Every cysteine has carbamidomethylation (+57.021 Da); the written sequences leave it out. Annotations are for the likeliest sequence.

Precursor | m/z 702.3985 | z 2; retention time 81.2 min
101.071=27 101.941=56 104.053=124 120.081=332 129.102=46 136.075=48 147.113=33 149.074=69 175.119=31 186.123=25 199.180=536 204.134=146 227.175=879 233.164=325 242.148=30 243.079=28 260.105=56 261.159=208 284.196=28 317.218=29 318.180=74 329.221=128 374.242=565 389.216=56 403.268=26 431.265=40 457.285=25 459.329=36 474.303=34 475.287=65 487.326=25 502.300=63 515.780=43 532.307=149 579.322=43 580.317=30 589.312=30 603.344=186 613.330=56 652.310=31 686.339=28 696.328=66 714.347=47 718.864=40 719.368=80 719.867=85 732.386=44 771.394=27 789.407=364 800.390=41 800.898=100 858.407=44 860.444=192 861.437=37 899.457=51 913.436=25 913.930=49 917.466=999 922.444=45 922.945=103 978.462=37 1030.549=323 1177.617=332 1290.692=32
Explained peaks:
mz,ion
147.11,y1+
204.13,y2+
317.22,y3+
475.29,y5+
532.31,y6+
603.34,y7+
732.39,y8+
789.41,y9+
860.44,y10+
917.47,y11+
515.78,y12++
1177.62,y13+
589.31,y13++
1290.69,y14+
227.18,b2+
374.24,b3+
487.33,b4+
1030.55,b11+
129.10,y1-H2O+
186.12,y2-H2O+
771.39,y9-H2O+
899.46,y11-H2O+
199.18,a2+
459.33,a4+
233.16,int LF-CO
242.15,int LGA
261.16,int LF
318.18,int FLG
389.22,int FLGA
431.27,int LFLG
120.08,F immonium
Peptide call: ILFLGAGEAGTGIGK (prob. 99%)
Explained intensity: 78%
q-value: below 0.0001
Order not fixed by the main ion series: none

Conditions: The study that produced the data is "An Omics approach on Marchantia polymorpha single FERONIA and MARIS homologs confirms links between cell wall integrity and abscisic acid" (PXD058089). The sample was sourced from Marchantia polymorpha. Digestion was done with trypsin. The peptide ions were fragmented by HCD; the mass spectrometer was Q Exactive Plus.